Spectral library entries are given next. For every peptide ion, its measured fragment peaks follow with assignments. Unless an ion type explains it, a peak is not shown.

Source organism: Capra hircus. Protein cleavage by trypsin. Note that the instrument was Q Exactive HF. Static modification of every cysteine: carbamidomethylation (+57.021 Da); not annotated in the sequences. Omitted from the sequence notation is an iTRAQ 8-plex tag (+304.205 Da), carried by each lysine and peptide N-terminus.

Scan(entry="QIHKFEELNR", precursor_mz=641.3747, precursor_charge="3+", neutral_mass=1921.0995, masses=[433.267, 110.071, 175.119, 807.397, 546.351, 531.291, 402.246, 660.330, 112.087, 272.135, 405.271, 683.407, 689.381, 688.880, 620.351, 518.362, 158.092], heights=[100.0, 96.8, 53.1, 42.8, 30.9, 22.4, 21.4, 18.4, 16.9, 12.9, 12.1, 12.1, 10.0, 9.9, 9.8, 9.7, 9.6], ann=["b1", "immonium H", "y1", "y6", "b2", "y4", "y3", "y5", "immonium R-17", "y2-17", "a1", "b3", "y8^2 isotope", "y8^2", "y7^2", "a2", "y1-17"])
Estimated probability: 0.99

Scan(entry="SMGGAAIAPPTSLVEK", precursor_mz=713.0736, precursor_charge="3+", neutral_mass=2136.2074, masses=[779.398, 708.362, 451.315, 963.519, 892.482, 580.362, 637.326, 679.425, 587.851, 751.400, 305.209, 1077.646, 296.161, 392.243, 268.130, 879.543, 523.281, 195.113, 286.141], heights=[100.0, 63.3, 39.9, 31.2, 31.0, 26.4, 24.6, 22.9, 22.0, 12.8, 11.7, 11.7, 10.9, 10.8, 8.1, 7.9, 7.2, 7.0, 7.0], ann=["b6", "b5", "y1", "b8", "b7", "y2", "b4", "y3", "y8^2", "a6", "whole tag", "y7", "PPT internal", "b1", "PTS-18 internal", "y5", "b2", "PP internal", "PTS internal"])
Estimated probability: 0.99

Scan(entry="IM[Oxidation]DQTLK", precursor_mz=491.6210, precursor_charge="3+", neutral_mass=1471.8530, masses=[418.293, 451.314, 305.208, 564.397, 565.321, 616.357, 390.297, 680.356, 501.333, 101.071, 665.446, 744.417], heights=[100.0, 75.0, 35.5, 24.0, 17.8, 16.5, 14.4, 13.6, 12.0, 11.7, 8.3, 7.1], ann=["b1", "y1", "whole tag", "y2", "b2", "b3-64", "a1", "b3", "b2-64", "immonium Q", "y3", "b4-64"])
Estimated probability: 0.99